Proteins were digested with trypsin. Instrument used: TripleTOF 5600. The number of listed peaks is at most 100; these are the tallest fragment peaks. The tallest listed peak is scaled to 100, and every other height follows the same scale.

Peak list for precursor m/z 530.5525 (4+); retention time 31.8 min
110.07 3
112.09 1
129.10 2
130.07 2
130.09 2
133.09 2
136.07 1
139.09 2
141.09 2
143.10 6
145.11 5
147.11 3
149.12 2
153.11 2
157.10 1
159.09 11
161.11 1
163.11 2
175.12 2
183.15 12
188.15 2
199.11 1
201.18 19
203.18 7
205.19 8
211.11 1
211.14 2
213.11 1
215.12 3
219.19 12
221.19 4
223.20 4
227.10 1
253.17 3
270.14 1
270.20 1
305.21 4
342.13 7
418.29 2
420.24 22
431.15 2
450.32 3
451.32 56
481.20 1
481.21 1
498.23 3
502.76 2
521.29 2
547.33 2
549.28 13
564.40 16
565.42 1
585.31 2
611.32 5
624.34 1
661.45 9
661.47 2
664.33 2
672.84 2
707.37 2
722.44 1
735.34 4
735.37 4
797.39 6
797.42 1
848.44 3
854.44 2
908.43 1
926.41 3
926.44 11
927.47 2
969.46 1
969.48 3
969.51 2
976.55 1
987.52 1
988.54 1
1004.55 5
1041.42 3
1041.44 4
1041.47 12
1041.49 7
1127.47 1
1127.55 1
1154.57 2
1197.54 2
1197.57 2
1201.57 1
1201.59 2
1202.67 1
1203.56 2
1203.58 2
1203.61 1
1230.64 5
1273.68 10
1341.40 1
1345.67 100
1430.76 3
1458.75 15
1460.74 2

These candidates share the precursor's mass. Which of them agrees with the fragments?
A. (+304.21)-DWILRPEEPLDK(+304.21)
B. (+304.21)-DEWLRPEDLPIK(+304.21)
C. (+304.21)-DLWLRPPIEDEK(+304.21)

B
Match counts for b and y ions: 2 for A, 11 for B and 2 for C.

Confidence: near certain
Fragment matches:
| m/z | ion |
|---|---|
| 112.09 | immonium R-NH3 |
| 159.09 | immonium W |
| 183.15 | int LP-CO |
| 199.11 | int PE-CO |
| 211.14 | int LP |
| 227.10 | int PE |
| 342.13 | int PED |
| 420.24 | b1 |
| 451.32 | y1 |
| 498.23 | int RPED |
| 521.29 | a2 |
| 549.28 | b2 |
| 564.40 | y2 |
| 661.45 | y3 |
| 664.33 | b8-H2O++ |
| 707.37 | a3 |
| 735.37 | b3 |
| 848.44 | b4 |
| 976.55 | a5 |
| 987.52 | b5-NH3 |
| 1004.55 | b5 |
| 1230.64 | b7 |
| 1345.67 | b8 |
| 1430.76 | a9 |
| 1458.75 | b9 |